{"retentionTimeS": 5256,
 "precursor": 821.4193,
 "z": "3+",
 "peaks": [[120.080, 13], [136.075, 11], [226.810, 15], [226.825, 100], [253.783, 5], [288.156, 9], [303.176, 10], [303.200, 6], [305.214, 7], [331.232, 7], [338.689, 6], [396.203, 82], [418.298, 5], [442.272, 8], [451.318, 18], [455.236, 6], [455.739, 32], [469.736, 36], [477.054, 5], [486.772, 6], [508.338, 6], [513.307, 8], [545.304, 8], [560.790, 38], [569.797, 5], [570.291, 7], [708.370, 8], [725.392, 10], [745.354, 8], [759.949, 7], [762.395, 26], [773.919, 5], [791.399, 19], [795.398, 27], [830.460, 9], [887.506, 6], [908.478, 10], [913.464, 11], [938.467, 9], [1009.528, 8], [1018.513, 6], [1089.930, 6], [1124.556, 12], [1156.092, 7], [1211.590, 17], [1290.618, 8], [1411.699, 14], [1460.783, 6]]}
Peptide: (+304.21)-HAYDFISLSDTISYLEQR
Confidence in the match: secure
Mods: a TMTpro tag on the N-terminus
Matched intensity: 52%
Cleavages seen: 15 of 17
Protein: Putative transferase (Bd3156, Q6MIJ9)
Location: 285-302
Order not fixed by the main ion series: L15-E16, Q17-R18
Peak annotations: b4++ at 396.203, b7-H2O++ at 560.790, b5++ at 469.736, y6 at 795.398, b4 at 791.399, y10 at 1211.590, y12 at 1411.699, F immonium at 120.080, y9 at 1124.556, Y immonium at 136.075, y2 at 303.176, y7 at 908.478, SLS internal at 288.156, b5 at 938.467, y8 at 1009.528, y5 at 708.370, b1 at 442.272, b2 at 513.307, y4 at 545.304, tag ion at 305.214, b3++ at 338.689, b7++ at 569.797

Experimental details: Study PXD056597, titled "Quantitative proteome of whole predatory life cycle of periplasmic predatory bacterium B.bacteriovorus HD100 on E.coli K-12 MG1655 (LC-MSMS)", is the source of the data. The origin of the sample is Bdellovibrio bacteriovorus HD100. Sample conditions: strain: HD100 and K-12 MG1655; material: cell pellet; genotype: wild type; medium: Ca/HEPES buffer. Digestion: trypsin. Tandem mass spectra were obtained on Orbitrap Fusion Lumos.